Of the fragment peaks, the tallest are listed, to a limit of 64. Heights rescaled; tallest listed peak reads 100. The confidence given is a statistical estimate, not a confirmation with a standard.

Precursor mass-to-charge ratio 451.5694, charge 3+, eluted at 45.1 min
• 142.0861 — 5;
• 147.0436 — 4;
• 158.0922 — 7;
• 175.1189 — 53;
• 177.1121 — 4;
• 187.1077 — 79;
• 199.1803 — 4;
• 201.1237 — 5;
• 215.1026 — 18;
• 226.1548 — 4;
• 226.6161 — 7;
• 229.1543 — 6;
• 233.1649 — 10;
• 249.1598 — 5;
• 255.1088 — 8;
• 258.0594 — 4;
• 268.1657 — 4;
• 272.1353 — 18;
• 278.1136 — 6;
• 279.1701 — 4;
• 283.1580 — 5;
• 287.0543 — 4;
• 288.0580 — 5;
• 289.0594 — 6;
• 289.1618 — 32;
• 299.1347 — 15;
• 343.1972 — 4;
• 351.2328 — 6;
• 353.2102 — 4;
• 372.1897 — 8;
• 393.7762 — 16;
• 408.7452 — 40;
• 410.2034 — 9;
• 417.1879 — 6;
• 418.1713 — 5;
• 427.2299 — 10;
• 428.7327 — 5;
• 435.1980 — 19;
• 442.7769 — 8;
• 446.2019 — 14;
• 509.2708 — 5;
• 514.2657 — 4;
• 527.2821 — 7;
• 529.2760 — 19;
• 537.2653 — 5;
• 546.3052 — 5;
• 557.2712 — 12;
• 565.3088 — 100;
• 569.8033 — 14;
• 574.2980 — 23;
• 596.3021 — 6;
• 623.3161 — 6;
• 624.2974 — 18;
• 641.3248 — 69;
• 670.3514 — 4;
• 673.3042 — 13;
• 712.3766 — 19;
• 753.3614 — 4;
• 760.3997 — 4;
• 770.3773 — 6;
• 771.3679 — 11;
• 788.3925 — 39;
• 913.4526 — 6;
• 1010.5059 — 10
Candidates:
#1 DVKPSNFLYNR (high)
Modified residues: none
Chemical formula: C61H93N17O18
Error: -1.5 ppm
Share of listed intensity explained: 68%
Backbone bonds with an ion: 9 of 10
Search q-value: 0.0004
From protein: Cell division cycle 7-related protein kinase (CDC7, O00311)
Precursor neutral mass: 1351.686 Da
Labelled peaks: y1-NH3 (158.09), y1 (175.12), a2 (187.11), b2 (215.10), int(KP) (226.15), y3(2+) (226.62), y2-NH3 (272.14), int(YN) (278.11), y4(2+) (283.16), y2 (289.16), int(PSN) (299.13), b3 (343.20), int(KPSN) (427.23), y3-NH3 (435.20), int(PSNF) (446.20), b5-H2O (509.27), b5 (527.28), y4 (565.31), y9(2+) (569.80), b6-H2O (623.32), b6-NH3 (624.30), b6 (641.32), y5 (712.38), a7 (760.40), b7-H2O (770.38), b7-NH3 (771.37), b7 (788.39), y7 (913.45), y8 (1010.51)

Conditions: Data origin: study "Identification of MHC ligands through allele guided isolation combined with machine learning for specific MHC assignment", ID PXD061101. Origin (species): Homo sapiens. Sample details: strain: LP-1; material: cell line MHC class I immunopeptides; extract: 20% acetonitrile C18 elution. No protease was added before measurement. Instrument = Q Exactive; fragmentation = HCD.